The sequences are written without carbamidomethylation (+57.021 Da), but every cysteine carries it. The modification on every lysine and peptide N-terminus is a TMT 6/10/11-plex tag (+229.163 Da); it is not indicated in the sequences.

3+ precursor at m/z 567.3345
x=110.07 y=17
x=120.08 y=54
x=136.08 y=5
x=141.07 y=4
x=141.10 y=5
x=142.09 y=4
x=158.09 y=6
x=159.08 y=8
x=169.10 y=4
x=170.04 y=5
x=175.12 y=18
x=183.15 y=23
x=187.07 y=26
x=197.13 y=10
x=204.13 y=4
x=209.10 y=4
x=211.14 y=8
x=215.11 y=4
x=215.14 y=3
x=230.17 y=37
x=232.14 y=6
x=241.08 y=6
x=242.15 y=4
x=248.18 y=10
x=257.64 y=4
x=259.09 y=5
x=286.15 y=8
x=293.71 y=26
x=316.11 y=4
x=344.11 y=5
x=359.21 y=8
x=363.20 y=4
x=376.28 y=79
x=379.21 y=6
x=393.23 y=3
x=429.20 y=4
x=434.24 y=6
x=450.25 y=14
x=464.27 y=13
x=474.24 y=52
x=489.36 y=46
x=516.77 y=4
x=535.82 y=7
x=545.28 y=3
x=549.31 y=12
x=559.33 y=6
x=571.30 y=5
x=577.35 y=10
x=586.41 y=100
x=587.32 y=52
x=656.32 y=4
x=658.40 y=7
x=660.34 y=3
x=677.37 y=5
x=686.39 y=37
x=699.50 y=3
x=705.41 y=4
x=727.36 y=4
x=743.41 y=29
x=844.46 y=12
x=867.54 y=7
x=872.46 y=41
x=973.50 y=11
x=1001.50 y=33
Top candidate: EDLVGEELPLK (near certain, 99%)
Formula: C71[13C]8H132N14[15N]2O24
Bonds covered: 10 of 10
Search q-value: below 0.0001
Source protein: Small ribosomal subunit protein bS1 (rpsA, P46228)
Position in protein: 157-167
Stretches of unproven order: none
Assignments: internal-GE-CO = 159.08, internal-LP-CO = 183.15, internal-GE = 187.07, internal-LP = 211.14, intact tag = 230.17, internal-EE-H2O = 241.08, internal-EE = 259.09, y3^2+ = 293.71, internal-GEE = 316.11, b1 = 359.21, y1 = 376.28, internal-GEEL = 429.20, b2 = 474.24, y2 = 489.36, a3 = 559.33, y3 = 586.41, b3 = 587.32, a4 = 658.40, b4 = 686.39, y4 = 699.50, b5 = 743.41, a6 = 844.46, b6 = 872.46, a7 = 973.50, b7 = 1001.50

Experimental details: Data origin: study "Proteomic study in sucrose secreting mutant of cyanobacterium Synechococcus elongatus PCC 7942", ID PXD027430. Source organism: Synechococcus elongatus PCC 7942 = FACHB-805. enzyme=trypsin. Recorded on Q Exactive HF.